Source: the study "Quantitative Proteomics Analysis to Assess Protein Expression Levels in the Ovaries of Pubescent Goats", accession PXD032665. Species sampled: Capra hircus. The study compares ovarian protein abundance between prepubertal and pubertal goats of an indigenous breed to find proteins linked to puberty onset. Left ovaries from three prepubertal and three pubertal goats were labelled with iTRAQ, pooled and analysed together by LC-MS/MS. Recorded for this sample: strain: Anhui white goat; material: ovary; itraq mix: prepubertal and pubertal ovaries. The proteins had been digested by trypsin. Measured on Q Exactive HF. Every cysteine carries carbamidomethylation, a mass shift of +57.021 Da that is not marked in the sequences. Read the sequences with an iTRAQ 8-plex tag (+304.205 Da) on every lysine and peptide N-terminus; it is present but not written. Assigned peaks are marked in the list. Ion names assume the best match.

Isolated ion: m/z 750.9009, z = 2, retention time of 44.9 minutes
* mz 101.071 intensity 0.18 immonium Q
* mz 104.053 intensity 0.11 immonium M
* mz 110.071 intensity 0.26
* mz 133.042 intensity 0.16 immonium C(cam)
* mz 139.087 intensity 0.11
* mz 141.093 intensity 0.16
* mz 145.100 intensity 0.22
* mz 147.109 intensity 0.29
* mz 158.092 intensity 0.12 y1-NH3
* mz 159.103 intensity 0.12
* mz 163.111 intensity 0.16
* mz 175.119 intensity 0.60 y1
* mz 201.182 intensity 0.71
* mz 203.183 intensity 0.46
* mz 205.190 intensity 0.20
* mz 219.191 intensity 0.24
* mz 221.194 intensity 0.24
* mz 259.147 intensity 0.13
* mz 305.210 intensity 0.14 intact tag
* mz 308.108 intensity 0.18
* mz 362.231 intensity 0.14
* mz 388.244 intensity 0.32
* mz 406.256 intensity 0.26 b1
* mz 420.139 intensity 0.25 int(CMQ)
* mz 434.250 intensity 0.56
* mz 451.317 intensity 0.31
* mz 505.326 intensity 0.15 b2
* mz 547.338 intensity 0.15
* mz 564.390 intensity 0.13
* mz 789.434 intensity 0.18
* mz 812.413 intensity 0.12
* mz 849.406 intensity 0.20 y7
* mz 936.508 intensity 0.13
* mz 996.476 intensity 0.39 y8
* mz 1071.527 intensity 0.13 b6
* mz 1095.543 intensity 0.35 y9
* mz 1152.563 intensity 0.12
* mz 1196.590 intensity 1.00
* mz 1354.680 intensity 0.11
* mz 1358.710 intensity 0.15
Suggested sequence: TVFCMQLAAR 99%
Mods: only the fixed ones | Chemical formula: C58[13C]7H109N18[15N]O17S2 | Intensity explained: 31% | Bonds covered: 5 of 9 | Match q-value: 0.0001 | Neutral mass: 1499.787 Da | Residues the ladder does not order: C4-Q6, L7-A9